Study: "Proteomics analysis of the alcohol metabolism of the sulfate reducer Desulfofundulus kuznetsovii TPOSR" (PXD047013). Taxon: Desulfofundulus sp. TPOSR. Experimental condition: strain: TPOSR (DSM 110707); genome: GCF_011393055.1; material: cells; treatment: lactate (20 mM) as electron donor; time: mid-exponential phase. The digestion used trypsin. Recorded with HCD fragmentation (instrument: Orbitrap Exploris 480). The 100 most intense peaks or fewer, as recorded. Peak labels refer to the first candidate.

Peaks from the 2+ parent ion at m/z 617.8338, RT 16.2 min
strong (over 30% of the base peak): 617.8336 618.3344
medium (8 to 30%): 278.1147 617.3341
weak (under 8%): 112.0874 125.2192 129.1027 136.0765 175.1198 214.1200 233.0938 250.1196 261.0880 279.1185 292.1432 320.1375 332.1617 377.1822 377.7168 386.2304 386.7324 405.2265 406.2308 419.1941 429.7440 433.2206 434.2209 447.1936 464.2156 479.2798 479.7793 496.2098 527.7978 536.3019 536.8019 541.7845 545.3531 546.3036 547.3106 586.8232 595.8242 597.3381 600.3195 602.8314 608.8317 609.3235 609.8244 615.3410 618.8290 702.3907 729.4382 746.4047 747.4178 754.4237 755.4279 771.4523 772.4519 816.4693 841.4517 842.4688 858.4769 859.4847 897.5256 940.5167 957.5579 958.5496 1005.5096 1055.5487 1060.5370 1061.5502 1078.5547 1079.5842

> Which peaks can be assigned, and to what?
112.0874  Imm-R-NH3
136.0765  Imm-Y
175.1198  y_1
214.1200  internal NV
250.1196  a_2
261.0880  b_2-NH3
278.1147  b_2
279.1185  b_2 isotope
377.1822  b_3
377.7168  y_6-NH3(2+)
386.2304  y_6(2+)
386.7324  y_6(2+) isotope
429.7440  y_7(2+)
447.1936  b_4-NH3
464.2156  b_4
479.2798  y_8(2+)
479.7793  y_8(2+) isotope
536.3019  y_9(2+)
536.8019  y_9(2+) isotope
545.3531  y_4
597.3381  internal PETIR
608.8317  parent-H2O(2+)
609.3235  parent-NH3(2+)
609.8244  parent-NH3(2+) isotope
617.8336  parent(2+)
618.3344  parent(2+) isotope
754.4237  y_6-NH3
755.4279  y_6-NH3 isotope
771.4523  y_6
772.4519  y_6 isotope
841.4517  y_7-NH3
858.4769  y_7
859.4847  y_7 isotope
940.5167  y_8-NH3
957.5579  y_8
1060.5370  b_9

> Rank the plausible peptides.
YNVSPETIRR
Conf.: 99%
Also possible: none found

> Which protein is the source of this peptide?
GntR family transcriptional regulator (GFC01_15280, A0A6N7IU62, Desulfofundulus thermobenzoicus), residues 44 to 53 (shared; other genes: 1).